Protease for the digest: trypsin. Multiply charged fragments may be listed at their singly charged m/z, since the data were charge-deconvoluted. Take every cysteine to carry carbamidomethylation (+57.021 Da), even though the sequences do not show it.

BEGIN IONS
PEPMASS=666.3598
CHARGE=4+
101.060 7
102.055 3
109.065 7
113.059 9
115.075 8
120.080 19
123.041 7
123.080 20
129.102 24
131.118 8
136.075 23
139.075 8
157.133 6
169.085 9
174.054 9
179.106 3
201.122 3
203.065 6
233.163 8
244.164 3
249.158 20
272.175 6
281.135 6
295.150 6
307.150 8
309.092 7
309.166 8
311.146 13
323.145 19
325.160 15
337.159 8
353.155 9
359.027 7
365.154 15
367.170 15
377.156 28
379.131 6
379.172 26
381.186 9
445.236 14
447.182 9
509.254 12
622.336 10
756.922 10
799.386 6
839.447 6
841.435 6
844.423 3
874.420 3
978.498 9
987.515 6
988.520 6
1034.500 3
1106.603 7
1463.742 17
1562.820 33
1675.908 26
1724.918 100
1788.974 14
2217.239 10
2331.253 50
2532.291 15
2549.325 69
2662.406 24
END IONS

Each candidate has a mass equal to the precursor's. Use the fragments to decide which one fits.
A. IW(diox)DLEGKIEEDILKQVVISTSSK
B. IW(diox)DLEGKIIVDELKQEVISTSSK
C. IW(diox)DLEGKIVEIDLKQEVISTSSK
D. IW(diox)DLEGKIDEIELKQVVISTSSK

Option B.

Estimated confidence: probable, 85%
Matched peaks: 509.254 y5; 622.336 y6; 978.498 y9; 1106.603 y10; 1463.742 y13; 1562.820 y14; 1675.908 y15; 1788.974 y16; 2331.253 y21; 2549.325 y22; 447.182 b3; 874.420 b7; 987.515 b8; 839.447 b22(3+); 129.102 y1-H2O; 109.065 y2-NH3(2+); 2532.291 y22-NH3; 2662.406 precursor; 102.055 immonium E; 988.520 b8 isotope